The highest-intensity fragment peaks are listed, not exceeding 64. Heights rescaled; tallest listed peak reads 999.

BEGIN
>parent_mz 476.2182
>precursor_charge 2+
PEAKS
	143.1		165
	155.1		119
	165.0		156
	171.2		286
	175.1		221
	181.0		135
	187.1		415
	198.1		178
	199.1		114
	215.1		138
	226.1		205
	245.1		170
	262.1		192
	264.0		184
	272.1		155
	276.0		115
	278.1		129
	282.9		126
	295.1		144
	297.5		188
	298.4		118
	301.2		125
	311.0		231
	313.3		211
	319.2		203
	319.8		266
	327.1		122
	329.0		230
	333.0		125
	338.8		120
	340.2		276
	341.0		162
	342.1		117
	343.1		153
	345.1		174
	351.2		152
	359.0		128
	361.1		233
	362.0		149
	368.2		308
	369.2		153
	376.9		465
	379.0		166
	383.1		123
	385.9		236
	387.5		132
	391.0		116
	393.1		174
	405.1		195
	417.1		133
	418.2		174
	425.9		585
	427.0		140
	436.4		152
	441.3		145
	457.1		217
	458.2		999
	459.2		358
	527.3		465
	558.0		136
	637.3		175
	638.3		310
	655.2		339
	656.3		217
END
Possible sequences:
- TPQS(+79.97)PVSR: very likely
Modifications: phosphorylation on S4
Formula: C36H63N12O16P
Theoretical neutral mass: 950.4223 Da
Cleavages seen: 6 of 7
From protein: FH1/FH2 domain-containing protein 1 (Fhod1, Q6P9Q4)
Location: 499-506
Order not shown by the fragments: P2-Q3
Explained peaks: 171.2 a2, 175.1 y1, 181.0 b2-H2O, 262.1 y2, 327.1 b3, 361.1 y3, 376.9 y7-H3PO4^2 or y6^2, 425.9 y7^2, 458.2 y4, 459.2 y4 isotope, 527.3 y5-H3PO4, 655.2 y6-H3PO4

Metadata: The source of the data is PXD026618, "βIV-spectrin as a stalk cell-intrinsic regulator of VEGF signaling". Taxon: Mus musculus. Conditions of this sample: material: endothelial cells; extract: phosphopeptide enrichment, Fe-NTA. Instrument for these spectra: Orbitrap Fusion Lumos. Fragment masses are of low resolution, good to about 0.5 m/z.